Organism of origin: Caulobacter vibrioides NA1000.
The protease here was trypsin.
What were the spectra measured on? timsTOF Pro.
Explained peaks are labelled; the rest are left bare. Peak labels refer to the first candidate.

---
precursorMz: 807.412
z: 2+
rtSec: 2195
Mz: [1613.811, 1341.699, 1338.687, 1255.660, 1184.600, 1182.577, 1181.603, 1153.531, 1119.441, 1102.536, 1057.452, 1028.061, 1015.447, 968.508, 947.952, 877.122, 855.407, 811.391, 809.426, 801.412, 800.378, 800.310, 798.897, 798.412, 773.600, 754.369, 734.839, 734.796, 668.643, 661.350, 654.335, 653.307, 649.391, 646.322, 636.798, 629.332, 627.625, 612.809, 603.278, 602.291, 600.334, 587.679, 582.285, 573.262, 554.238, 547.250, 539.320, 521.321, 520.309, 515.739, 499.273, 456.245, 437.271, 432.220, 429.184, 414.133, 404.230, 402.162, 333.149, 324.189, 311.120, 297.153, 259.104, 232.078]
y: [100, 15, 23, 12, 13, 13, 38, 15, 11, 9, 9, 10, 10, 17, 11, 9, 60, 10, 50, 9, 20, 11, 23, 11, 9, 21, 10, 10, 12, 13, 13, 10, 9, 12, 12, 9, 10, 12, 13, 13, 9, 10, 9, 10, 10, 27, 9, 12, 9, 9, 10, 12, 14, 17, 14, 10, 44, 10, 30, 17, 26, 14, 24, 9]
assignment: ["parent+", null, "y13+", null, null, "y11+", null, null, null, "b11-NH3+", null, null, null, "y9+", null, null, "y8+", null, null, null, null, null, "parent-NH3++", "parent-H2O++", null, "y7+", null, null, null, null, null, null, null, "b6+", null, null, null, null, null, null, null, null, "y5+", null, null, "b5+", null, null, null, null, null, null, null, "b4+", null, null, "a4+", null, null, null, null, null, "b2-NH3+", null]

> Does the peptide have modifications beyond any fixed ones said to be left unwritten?
None to report.

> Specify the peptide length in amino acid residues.
Residues: 15.

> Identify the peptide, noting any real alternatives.
* FQGVDVLTTASYANK: 0.99